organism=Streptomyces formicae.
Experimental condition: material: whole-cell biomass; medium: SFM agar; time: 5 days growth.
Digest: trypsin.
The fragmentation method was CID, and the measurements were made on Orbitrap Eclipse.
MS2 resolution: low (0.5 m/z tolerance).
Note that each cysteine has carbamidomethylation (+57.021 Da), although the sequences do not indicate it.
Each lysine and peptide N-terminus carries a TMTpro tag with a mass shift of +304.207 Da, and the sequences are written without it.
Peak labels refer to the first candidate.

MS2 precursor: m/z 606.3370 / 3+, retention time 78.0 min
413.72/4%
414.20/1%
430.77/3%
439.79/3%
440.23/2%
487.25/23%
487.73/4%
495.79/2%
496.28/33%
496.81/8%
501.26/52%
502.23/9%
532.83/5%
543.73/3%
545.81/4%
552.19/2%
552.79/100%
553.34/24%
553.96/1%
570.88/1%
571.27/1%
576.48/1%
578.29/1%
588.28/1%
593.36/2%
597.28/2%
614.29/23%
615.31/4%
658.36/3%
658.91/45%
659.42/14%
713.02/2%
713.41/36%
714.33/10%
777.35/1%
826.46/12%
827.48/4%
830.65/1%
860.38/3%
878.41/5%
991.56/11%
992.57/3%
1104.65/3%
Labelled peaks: y4+ (501.26), y5+ +I (614.29), y6+ +V (713.41), y7+ +I (826.46), y7++ (413.72), b4+ (777.35), b5+ +T (878.41), b6+ +L (991.56), b6++ (496.28), b7+ +I (1104.65), b7++ (552.79), b9++ +VI (658.91), b5-H2O+ (860.38), b6-H2O++ (487.25), b7-H2O++ (543.73), y4+ isotope (502.23), y5+ isotope (615.31), y6+ isotope (714.33), y7+ isotope (827.48), b6+ isotope (992.57)
What it could be:
- EEVDTLIVIPNDR [near certain]
Mods: only the fixed ones; Monoisotopic mass: 1815.9903 Da; Mass error: -0.6 ppm; Bonds covered: 6 of 12; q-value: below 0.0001; From protein: Cell division protein FtsZ (ftsZ, A0A291Q5K3); Species: Streptomyces formicae; Observed mass: 1815.989 Da; Residues whose order the peaks leave open: E1-D4, P10-R13